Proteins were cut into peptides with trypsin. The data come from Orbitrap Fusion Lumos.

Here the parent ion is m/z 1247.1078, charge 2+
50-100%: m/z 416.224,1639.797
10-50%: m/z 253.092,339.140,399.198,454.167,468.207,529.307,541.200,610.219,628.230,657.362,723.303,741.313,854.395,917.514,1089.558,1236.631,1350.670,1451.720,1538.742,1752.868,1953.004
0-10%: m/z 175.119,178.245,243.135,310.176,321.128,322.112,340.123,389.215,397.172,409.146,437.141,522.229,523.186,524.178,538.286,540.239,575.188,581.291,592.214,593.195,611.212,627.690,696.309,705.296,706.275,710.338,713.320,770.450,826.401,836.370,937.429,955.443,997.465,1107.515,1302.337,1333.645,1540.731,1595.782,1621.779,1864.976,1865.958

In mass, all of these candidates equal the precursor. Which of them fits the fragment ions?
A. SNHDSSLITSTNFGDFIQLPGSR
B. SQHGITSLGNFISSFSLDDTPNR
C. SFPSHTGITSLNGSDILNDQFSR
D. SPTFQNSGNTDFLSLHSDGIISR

Result: A, SNHDSSLITSTNFGDFIQLPGSR.

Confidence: high
Peak annotations: 175.119 = y1, 416.224 = y4, 529.307 = y5, 657.362 = y6, 770.450 = y7, 917.514 = y8, 1089.558 = y10, 1236.631 = y11, 1350.670 = y12, 1451.720 = y13, 1538.742 = y14, 1639.797 = y15, 1752.868 = y16, 1865.958 = y17, 1953.004 = y18, 339.140 = b3, 454.167 = b4, 541.200 = b5, 628.230 = b6, 741.313 = b7, 854.395 = b8, 955.443 = b9, 399.198 = y4-NH3, 1333.645 = y12-NH3, 1621.779 = y15-H2O, 321.128 = b3-H2O, 322.112 = b3-NH3, 437.141 = b4-NH3, 523.186 = b5-H2O, 524.178 = b5-NH3, 610.219 = b6-H2O, 611.212 = b6-NH3, 723.303 = b7-H2O, 836.370 = b8-H2O, 937.429 = b9-H2O, 1107.515 = b21-H2O++, 713.320 = a7, 826.401 = a8, 253.092 = internal HD, 340.123 = internal HDS, 389.215 = internal FIQ